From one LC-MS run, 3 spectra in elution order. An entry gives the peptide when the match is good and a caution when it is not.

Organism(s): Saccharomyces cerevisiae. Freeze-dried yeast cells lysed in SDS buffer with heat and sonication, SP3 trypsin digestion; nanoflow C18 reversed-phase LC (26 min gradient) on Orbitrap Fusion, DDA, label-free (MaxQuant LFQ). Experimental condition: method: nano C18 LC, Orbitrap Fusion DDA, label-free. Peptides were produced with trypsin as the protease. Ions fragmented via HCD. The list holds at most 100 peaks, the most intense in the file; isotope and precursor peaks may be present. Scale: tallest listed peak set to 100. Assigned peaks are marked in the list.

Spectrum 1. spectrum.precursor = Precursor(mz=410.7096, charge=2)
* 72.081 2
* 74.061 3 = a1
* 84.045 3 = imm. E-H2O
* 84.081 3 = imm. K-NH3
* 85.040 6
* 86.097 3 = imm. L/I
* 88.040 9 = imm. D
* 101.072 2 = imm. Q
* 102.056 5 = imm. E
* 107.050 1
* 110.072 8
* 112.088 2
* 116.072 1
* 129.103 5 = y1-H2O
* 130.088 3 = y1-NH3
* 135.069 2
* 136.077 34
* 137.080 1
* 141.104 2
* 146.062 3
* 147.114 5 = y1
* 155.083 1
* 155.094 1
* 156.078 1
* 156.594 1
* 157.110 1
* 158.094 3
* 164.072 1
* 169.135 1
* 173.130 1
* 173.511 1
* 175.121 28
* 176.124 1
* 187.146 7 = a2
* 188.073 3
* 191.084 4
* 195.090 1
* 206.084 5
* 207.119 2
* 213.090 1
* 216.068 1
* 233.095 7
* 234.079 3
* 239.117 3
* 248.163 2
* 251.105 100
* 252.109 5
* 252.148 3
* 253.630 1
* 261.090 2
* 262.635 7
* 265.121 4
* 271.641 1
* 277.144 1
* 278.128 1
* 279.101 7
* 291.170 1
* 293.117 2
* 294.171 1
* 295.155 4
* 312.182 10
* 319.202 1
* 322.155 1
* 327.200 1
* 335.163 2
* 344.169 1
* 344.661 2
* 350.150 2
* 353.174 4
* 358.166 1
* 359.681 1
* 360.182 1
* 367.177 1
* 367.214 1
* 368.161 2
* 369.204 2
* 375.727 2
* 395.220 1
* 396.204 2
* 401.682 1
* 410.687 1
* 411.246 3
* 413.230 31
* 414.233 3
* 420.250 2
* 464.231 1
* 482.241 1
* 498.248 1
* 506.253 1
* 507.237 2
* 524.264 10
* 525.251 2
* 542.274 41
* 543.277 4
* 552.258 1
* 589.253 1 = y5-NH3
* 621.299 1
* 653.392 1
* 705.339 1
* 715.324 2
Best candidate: TLQESDK
Reliability: about even, 60%
Neutral mass: 819.405 Da

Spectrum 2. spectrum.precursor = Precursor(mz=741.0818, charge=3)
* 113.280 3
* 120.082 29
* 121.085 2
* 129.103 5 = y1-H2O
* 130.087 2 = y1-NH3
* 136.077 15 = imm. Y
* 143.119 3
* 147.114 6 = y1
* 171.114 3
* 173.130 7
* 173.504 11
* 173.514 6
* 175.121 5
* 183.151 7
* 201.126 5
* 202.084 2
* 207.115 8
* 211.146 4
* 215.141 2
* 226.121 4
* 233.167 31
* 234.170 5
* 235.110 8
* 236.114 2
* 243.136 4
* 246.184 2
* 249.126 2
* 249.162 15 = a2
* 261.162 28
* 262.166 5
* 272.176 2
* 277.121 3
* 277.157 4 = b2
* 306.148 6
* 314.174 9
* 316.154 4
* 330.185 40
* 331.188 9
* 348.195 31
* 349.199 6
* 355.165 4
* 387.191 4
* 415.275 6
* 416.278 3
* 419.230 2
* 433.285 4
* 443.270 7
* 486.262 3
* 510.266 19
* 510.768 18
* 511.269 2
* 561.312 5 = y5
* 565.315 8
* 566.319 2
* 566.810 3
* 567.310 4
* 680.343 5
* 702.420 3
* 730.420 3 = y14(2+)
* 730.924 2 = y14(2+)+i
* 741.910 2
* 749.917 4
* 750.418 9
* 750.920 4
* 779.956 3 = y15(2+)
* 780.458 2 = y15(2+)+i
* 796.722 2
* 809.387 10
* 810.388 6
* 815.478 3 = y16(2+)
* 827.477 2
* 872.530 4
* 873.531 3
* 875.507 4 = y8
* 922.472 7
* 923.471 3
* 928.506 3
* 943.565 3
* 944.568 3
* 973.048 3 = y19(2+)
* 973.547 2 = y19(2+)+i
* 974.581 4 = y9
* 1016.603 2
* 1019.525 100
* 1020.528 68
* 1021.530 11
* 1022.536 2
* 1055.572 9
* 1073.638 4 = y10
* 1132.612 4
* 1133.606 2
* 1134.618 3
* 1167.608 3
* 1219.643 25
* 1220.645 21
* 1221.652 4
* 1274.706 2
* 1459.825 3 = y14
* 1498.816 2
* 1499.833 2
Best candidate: YISDLAVGSELVVSVKPSVMK
Reliability: highly likely, 90%
Calculated monoisotopic mass: 2220.2076 Da
Error: +7.2 ppm
Species: Saccharomyces cerevisiae
Neutral mass: 2220.224 Da
Stretches of unproven order: Y1-I2, S3-L5, G8-L11, S14-K16, P17-M20

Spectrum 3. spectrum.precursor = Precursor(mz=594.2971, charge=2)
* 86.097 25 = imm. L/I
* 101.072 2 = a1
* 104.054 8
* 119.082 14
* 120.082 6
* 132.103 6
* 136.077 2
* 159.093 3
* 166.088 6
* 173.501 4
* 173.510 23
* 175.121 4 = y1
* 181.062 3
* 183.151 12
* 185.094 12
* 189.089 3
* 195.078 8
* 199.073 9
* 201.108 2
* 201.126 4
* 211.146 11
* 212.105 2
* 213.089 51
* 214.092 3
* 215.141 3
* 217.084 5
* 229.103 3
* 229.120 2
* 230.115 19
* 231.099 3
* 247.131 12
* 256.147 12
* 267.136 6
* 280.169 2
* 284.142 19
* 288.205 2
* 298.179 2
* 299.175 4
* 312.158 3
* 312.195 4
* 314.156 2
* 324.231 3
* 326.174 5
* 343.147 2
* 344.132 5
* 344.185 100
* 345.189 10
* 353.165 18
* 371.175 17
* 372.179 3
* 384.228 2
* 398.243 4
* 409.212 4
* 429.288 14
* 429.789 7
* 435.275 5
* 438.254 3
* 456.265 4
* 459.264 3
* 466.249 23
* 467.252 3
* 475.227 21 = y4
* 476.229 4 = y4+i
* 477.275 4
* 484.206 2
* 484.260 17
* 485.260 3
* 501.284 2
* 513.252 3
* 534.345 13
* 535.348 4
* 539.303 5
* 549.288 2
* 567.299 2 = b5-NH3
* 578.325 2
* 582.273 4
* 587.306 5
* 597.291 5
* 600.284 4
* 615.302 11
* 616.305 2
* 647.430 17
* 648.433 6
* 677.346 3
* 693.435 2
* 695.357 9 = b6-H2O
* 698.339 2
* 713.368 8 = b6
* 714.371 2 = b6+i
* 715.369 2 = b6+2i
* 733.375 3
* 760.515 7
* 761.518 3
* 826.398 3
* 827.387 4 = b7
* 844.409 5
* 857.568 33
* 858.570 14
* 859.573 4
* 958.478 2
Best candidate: QADIRENGER
Reliability: more likely than not, 80%
Neutral mass: 1186.580 Da